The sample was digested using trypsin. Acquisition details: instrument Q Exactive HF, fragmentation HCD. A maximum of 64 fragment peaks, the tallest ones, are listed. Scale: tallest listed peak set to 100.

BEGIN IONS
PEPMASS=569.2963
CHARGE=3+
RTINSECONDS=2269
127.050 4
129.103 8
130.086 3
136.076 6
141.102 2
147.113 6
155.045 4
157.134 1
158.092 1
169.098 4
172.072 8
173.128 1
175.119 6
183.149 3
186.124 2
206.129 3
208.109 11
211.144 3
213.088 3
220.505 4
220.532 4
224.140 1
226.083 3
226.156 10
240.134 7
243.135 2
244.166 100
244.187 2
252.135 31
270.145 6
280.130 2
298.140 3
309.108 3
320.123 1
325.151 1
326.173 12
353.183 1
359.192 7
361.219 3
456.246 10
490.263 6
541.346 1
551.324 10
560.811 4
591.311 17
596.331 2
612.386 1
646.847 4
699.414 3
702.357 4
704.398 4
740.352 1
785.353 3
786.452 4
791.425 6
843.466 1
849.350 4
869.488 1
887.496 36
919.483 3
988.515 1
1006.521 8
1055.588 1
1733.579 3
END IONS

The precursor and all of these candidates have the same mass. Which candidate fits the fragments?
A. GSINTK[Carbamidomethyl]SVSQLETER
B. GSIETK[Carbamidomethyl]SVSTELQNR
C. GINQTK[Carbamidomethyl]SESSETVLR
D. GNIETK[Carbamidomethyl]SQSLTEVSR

The answer is GNIETK[Carbamidomethyl]SQSLTEVSR, option D.

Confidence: strong, 90%
Fragment ions:
175.119,y1
361.219,y3
490.263,y4
591.311,y5
704.398,y6
791.425,y7
919.483,y8
1006.521,y9
596.331,y10²⁺
646.847,y11²⁺
172.072,b2
158.092,y1-NH3
988.515,y9-H2O
702.357,y12-H2O²⁺
155.045,b2-NH3